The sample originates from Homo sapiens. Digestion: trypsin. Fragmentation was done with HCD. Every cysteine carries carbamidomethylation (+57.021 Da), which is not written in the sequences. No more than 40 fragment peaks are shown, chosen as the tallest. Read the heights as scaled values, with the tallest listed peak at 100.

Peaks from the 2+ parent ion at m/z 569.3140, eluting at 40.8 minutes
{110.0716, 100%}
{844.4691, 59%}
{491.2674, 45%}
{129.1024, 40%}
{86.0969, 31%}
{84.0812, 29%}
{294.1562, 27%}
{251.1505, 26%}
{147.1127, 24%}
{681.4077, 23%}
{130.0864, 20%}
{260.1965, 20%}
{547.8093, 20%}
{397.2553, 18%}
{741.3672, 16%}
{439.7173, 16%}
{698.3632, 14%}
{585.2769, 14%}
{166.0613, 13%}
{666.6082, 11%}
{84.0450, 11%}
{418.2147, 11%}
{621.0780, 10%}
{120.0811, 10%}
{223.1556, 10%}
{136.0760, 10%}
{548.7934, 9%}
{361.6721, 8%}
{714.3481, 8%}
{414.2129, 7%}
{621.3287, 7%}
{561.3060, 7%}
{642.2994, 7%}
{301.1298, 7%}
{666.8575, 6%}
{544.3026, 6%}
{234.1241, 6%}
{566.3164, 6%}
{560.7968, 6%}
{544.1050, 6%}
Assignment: [Carbamyl]-IHYNAVHLK (prob. 0.99)
Modifications: carbamylation on the N-terminus; Formula: C52H80N16O13; Error: +3.8 ppm; Intensity explained: 74%; Residues whose order the peaks leave open: N4-A5
Matched peaks: 110.0716 (imm(H)); 844.4691 (y7); 491.2674 (y8++); 129.1024 (a1); 86.0969 (imm(L/I)); 84.0812 (imm(K-NH3)); 294.1562 (b2); 251.1505 (HL internal); 147.1127 (y1); 681.4077 (y6); 130.0864 (y1-NH3); 260.1965 (y2); 397.2553 (y3); 741.3672 (b6); 439.7173 (b7++); 223.1556 (HL-CO internal); 136.0760 (imm(Y)); 642.2994 (b5); 301.1298 (HY internal); 560.7968 (p-NH3++)